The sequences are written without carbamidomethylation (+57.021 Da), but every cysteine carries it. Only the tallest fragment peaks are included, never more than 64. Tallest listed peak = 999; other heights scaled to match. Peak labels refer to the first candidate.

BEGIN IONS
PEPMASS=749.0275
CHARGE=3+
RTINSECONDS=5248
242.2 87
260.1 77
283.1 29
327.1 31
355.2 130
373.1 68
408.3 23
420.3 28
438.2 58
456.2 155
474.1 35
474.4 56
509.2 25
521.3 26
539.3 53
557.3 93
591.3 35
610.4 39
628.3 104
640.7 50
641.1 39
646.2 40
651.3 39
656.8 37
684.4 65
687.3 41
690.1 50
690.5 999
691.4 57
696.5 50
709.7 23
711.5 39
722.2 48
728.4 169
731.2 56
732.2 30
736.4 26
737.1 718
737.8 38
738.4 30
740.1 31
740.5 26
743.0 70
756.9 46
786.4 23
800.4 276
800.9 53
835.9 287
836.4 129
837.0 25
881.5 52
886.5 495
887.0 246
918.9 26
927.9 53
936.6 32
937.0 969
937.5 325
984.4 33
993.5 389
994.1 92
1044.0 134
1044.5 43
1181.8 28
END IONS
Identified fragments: 408.3 y_3 | 509.2 y_4 | 651.3 y_6 | 881.5 y_8 | 641.1 y_11(2+) | 756.9 y_13(2+) | 800.4 y_14(2+) | 835.9 y_15(2+) | 886.5 y_16(2+) | 937.0 y_17(2+) | 993.5 y_18(2+) | 1044.0 y_19(2+) | 260.1 b_3 | 373.1 b_4 | 646.2 b_7 | 690.5 y_19-H2O(3+) | 242.2 b_3-H2O | 355.2 b_4-H2O | 456.2 b_5-H2O | 557.3 b_6-H2O | 628.3 b_7-H2O
Rank 1: TGTLTTASMTVYHETAATFNK (secure)
Modifications: none; Mass error: -5.6 ppm; Backbone bonds with an ion: 12 of 20; Organism: Prymnesium parvum; Neutral mass: 2244.061 Da; Residues whose order the peaks leave open: T1-G2, M9-T10, V11-H13, E14-T15, F19-K21

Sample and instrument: Organism: Prymnesium parvum. Recorded for this sample: strain: 12B1; material: lyophilized cell pellet; extract: tryptic peptides (urea/SDS lysate). Enzyme used for proteolysis: trypsin. Setup: Orbitrap Fusion, CID. Low-resolution MS/MS; allow 0.5 m/z on fragment masses.